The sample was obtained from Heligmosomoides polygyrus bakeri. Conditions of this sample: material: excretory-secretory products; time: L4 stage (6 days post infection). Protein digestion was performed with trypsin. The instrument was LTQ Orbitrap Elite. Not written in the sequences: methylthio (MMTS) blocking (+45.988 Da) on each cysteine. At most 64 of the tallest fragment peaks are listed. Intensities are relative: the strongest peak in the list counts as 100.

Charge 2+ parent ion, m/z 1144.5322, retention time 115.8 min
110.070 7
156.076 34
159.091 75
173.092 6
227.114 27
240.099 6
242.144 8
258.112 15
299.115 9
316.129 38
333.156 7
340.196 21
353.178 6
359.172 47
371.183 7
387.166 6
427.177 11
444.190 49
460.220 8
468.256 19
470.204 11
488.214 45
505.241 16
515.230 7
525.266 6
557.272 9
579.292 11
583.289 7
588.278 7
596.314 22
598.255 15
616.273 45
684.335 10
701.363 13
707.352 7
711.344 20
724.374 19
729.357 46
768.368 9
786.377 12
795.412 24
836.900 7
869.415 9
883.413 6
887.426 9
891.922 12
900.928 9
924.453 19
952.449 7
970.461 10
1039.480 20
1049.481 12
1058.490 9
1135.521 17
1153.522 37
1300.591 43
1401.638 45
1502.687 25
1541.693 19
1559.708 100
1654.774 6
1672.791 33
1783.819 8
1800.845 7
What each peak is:
110.070: immonium H
156.076: y1
159.091: immonium W
173.092: b2
227.114: y2
316.129: internal WE
340.196: y3
359.172: b3
387.166: internal AWE
444.190: internal WEQ
460.220: a4
468.256: y4
470.204: b4-18
488.214: b4
557.272: internal WEQL
579.292: y5-17
588.278: a5
596.314: y5
616.273: b5
701.363: a6
707.352: y6-17
711.344: b6-18
724.374: y6
729.357: b6
768.368: b7-18
786.377: b7
795.412: y7
836.900: y15(2+)
869.415: b8-18
887.426: b8
891.922: y16-18(2+)
900.928: y16(2+)
924.453: y8
970.461: b9-18
1039.480: y9
1049.481: y18-18(2+)
1058.490: y18(2+)
1153.522: y10
1300.591: y11
1401.638: y12
1502.687: y13
1541.693: y14-18
1559.708: y14
1654.774: y15-18
1672.791: y15
1783.819: y16-17
1800.845: y16
Possible peptides:
1. TAWEQLGTTFNDEAQQQLAH (confident)
Mods: none | Molecular formula: C99H146N28O35 | Monoisotopic mass: 2287.0505 Da | Explained intensity: 87% | Cleavages seen: 18 of 19 | Taxon: Heligmosomoides polygyrus | Neutral mass: 2287.050 Da | Cleavage: one end was not made by the enzyme | Order taken from the database: T1-A2